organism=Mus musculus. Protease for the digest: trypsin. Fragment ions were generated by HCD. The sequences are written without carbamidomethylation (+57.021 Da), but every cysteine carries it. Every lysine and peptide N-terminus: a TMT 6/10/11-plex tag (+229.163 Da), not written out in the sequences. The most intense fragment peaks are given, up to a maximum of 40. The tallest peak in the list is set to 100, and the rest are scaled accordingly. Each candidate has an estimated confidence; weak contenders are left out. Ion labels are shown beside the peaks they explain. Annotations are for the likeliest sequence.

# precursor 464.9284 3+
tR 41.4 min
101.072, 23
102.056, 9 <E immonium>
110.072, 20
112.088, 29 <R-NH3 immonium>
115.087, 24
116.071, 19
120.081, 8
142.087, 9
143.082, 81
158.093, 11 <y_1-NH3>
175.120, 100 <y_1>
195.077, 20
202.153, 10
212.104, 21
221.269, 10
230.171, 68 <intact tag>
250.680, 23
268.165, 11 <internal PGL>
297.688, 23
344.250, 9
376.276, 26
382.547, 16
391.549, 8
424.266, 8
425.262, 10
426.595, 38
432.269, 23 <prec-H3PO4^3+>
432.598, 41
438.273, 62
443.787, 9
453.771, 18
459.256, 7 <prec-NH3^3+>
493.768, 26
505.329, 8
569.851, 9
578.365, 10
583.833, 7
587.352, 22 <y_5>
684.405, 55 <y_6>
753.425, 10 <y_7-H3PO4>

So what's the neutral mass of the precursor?
1391.763 Da, calculated as (m/z − 1.00728) × 3.

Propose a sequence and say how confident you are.
RRS[+79.9663]PGLLER, probability 99%